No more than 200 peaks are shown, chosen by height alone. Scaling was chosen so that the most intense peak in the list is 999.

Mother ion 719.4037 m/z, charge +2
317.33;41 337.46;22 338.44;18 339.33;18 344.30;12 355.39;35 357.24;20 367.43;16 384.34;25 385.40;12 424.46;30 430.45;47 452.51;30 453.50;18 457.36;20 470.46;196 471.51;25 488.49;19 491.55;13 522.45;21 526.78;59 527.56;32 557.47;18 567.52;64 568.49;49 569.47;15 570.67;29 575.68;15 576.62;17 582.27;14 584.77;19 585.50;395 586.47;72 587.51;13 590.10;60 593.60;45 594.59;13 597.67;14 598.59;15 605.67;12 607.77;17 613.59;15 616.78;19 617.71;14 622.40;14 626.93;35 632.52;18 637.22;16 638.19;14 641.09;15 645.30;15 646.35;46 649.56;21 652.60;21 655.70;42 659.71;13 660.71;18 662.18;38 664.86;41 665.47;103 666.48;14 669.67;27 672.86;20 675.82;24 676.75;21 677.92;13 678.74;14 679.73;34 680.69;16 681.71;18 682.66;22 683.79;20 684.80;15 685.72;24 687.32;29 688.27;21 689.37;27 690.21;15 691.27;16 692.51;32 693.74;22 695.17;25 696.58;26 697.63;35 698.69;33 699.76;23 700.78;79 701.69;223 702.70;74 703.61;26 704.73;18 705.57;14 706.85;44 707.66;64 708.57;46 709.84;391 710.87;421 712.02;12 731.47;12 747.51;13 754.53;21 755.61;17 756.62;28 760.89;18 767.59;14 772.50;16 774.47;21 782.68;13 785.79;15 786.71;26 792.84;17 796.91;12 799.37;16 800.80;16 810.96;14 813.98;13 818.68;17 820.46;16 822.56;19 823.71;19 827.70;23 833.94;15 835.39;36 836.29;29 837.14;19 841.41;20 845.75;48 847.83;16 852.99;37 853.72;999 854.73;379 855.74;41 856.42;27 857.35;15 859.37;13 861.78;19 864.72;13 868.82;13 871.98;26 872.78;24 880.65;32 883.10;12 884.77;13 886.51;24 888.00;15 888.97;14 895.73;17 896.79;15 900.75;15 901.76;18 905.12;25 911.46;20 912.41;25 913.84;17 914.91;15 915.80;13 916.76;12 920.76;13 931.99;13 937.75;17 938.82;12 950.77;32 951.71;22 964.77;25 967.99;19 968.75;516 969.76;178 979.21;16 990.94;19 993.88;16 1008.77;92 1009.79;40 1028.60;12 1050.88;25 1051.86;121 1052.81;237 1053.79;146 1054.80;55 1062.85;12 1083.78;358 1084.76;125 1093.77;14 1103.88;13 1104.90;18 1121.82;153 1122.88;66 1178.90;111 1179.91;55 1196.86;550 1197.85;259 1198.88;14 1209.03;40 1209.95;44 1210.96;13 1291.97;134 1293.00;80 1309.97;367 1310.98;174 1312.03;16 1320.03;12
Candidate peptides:
  KLLDDPYYIGLK | very strong
Modifications: none | Elemental formula: C69H108N14O19 | Error: +0.9 ppm | Intensity explained: 56% | Bond coverage: 11 of 11 | Observed mass: 1436.793 Da | Residues whose order the peaks leave open: none
Ion assignments: 337.46 [b3-H2O] | 430.45 [y4] | 452.51 [b4-H2O] | 470.46 [b4] | 471.51 [b4 isotope] | 567.52 [b5-H2O] | 585.50 [b5] | 586.47 [b5 isotope] | 593.60 [y5] | 594.59 [y5 isotope] | 682.66 [b6] | 710.87 [p-H2O^2] | 756.62 [y6] | 827.70 [b7-H2O] | 845.75 [b7] | 853.72 [y7] | 854.73 [y7 isotope] | 950.77 [y8-H2O] | 968.75 [y8] | 969.76 [y8 isotope] | 1008.77 [b8] | 1009.79 [b8 isotope] | 1083.78 [y9] | 1084.76 [y9 isotope] | 1121.82 [b9] | 1122.88 [b9 isotope] | 1178.90 [b10] | 1196.86 [y10] | 1197.85 [y10 isotope] | 1291.97 [b11] | 1293.00 [b11 isotope] | 1309.97 [y11] | 1310.98 [y11 isotope]

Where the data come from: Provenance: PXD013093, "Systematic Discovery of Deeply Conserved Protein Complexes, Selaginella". This sample is of Selaginella moellendorffii origin. Proteins were digested with trypsin. Run on Orbitrap Fusion Lumos. Fragments were measured at unit resolution, so match them within 0.5 m/z.